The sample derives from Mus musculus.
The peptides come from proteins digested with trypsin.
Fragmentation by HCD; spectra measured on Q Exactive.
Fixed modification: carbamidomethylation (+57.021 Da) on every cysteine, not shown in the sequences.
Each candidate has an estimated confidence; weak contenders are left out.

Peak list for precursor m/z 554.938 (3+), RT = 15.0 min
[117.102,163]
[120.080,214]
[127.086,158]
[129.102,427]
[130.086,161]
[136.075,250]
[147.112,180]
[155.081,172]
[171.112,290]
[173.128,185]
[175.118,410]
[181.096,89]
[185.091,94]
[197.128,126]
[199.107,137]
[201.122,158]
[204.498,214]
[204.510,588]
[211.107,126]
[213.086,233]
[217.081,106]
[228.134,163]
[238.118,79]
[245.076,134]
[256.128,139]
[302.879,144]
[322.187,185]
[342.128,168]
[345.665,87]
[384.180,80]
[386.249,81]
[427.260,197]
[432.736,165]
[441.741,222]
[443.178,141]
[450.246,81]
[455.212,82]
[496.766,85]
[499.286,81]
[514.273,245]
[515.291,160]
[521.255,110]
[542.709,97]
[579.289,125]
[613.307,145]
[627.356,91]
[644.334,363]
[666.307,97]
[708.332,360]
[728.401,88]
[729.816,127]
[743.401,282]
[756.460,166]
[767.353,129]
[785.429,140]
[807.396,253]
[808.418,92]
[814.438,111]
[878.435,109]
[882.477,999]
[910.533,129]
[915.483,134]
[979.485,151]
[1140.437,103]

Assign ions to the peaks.
175.118 [y1], 450.246 [y3], 579.289 [y4], 708.332 [y5], 807.396 [y6], 878.435 [y7], 979.485 [y8], 521.255 [y13^3], 199.107 [b2], 443.178 [b4], 386.249 [y3-CH4SO], 515.291 [y4-CH4SO], 644.334 [y5-CH4SO], 345.665 [y5-H2O^2], 743.401 [y6-CH4SO], 814.438 [y7-CH4SO], 915.483 [y8-CH4SO], 181.096 [b2-H2O], 666.307 [b6-H2O], 767.353 [b7-H2O], 171.112 [a2], 342.128 [internal PDE], 455.212 [internal PDEL]

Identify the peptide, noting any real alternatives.
TPDELQTAVEEM(+15.99)KR - 0.99